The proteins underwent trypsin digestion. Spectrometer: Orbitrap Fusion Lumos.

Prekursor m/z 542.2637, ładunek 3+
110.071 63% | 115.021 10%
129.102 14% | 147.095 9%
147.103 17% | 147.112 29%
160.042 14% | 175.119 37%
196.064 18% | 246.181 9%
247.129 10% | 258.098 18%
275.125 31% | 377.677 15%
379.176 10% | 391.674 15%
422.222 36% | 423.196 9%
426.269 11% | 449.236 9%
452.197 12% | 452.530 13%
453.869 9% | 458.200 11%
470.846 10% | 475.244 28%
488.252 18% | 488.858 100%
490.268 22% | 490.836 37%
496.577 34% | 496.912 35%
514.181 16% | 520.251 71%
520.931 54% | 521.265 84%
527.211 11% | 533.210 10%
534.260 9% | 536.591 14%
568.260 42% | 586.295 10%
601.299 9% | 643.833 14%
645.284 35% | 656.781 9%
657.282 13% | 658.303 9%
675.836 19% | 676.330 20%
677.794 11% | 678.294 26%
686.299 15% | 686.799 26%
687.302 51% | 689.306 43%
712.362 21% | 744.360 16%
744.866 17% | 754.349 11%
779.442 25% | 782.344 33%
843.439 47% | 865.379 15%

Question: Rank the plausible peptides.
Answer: HHNQQHPQQPM(+15.99)VK
Estimated probability: 0.99

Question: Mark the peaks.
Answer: [(521.265, "precursor-CH4SO+++ M+1"), (110.071, "imm H"), (520.931, "precursor-CH4SO+++"), (843.439, "y7+"), (568.260, "b9++"), (422.222, "y7++"), (496.912, "y12+++ M+1"), (645.284, "b5+"), (496.577, "y12+++"), (782.344, "b6+"), (275.125, "b2+"), (147.112, "y1+"), (779.442, "y7-CH4SO+"), (490.268, "y4+"), (712.362, "y12-CH4SO++"), (675.836, "y11++"), (744.866, "y12++ M+1"), (744.360, "y12++"), (391.674, "b6++"), (536.591, "precursor-NH3+++"), (643.833, "y11-CH4SO++"), (129.102, "y1-H2O+"), (754.349, "a6+"), (426.269, "y4-CH4SO+"), (247.129, "a2+"), (601.299, "y5-NH3+"), (246.181, "y2+")]